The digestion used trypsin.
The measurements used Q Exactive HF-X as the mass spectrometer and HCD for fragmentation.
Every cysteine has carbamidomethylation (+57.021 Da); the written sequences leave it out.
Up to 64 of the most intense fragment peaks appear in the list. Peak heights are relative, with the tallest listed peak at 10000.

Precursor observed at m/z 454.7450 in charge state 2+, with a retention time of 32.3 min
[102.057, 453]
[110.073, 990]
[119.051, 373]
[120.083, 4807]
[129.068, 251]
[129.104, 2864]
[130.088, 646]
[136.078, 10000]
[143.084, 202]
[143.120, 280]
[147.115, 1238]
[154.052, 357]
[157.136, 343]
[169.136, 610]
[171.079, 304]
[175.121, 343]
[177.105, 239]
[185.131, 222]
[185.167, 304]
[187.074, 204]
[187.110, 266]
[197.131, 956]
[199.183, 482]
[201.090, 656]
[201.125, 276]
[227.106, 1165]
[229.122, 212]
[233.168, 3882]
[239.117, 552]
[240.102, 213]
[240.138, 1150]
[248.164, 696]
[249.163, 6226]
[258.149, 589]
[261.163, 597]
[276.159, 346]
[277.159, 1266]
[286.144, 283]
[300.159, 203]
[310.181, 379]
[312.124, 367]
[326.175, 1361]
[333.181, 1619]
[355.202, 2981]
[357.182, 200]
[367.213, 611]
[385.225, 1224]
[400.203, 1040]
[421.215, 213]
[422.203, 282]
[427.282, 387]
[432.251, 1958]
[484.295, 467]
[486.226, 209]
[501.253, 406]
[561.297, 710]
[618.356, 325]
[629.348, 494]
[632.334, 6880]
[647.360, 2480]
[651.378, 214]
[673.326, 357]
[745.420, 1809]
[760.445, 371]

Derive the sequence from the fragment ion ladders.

Neutral precursor mass: 907.475 Da, from m/z 454.7450 at charge 2+.

y ladder as read from the C-terminus, with water plus a proton (19.018) as the base:
y1 147.115: +128.097 = K
y2 276.159: +129.044 = E
y3 333.181: +57.022 = G
y4 432.251: +99.070 = V
y5 561.297: +129.046 = E
y6 632.334: +71.037 = A
y7 745.420: +113.086 = L/I
Spacing between the final y ion and MH+: 163.06 = Y

We match the spectrum to YLAEVGEK, calculated mass 907.465 Da. These steps cannot tell L from I.

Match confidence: 99%
Marked peaks: 147.115 y1; 276.159 y2; 333.181 y3; 432.251 y4; 561.297 y5; 632.334 y6; 745.420 y7; 277.159 b2; 129.104 y1-18; 130.088 y1-17; 258.149 y2-18; 249.163 a2; 157.136 LA-28 internal; 185.131 LA internal; 187.074 GE internal; 201.090 AE internal; 201.125 EV-28 internal; 229.122 EV internal; 286.144 EVG internal; 300.159 AEV internal; 357.182 AEVG internal; 102.057 Imm-E; 136.078 Imm-Y
Apparently also in the isolation window: FIYVHTK (2+), giving 248.164 y2; 261.163 b2; 385.225 y3; 484.295 y4; 647.360 y5; 760.445 y6